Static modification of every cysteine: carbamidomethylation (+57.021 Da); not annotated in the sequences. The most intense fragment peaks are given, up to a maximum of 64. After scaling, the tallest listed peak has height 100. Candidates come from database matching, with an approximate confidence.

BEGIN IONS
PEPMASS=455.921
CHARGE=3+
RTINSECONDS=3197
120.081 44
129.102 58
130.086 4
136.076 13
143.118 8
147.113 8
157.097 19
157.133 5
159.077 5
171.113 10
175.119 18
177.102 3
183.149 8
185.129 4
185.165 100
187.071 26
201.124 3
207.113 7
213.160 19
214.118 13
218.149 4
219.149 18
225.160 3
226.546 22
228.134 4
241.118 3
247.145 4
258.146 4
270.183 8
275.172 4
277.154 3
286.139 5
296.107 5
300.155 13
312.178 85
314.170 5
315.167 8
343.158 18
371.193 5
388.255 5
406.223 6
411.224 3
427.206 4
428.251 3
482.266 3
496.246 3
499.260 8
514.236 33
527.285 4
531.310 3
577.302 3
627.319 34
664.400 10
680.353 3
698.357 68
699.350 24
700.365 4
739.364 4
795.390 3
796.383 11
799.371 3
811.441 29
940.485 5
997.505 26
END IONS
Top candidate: VIGVGEIAISDHR (prob. 99%)
Chemical formula: C59H100N18O19
Source protein: Isoaspartyl dipeptidase (Ferpe_1634, H9UDV0)
Organism: Fervidobacterium pennivorans
Neutral mass: 1364.741 Da
Residues whose order the peaks leave open: V1-I2
Peak identities:
* 175.119 = y(1)+
* 312.178 = y(2)+
* 427.206 = y(3)+
* 514.236 = y(4)+
* 627.319 = y(5)+
* 698.357 = y(6)+
* 811.441 = y(7)+
* 406.223 = y(7)++
* 940.485 = y(8)+
* 997.505 = y(9)+
* 499.260 = y(9)++
* 577.302 = y(11)++
* 213.160 = b(2)+
* 270.183 = b(3)+
* 680.353 = y(6)-H2O+
* 185.165 = a(2)+
* 129.102 = internal GV-CO
* 143.118 = internal IG-CO
* 157.097 = internal GV
* 157.133 = internal IA-CO
* 159.077 = internal GE-CO
* 171.113 = internal IG
* 185.129 = internal IA
* 187.071 = internal GE
* 201.124 = internal IS
* 214.118 = internal GVG
* 286.139 = internal VGE
* 300.155 = internal GEI
* 314.170 = internal EIA
* 343.158 = internal GVGE
* 371.193 = internal GEIA

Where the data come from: Taxon: Fervidobacterium pennivorans DSM 9078. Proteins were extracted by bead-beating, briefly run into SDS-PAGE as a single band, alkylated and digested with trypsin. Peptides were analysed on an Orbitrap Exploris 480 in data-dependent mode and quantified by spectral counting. The sample: strain: DSM 9078; genome: CP003260. Protease used: trypsin. The experiment used Orbitrap Exploris 480 as its mass spectrometer.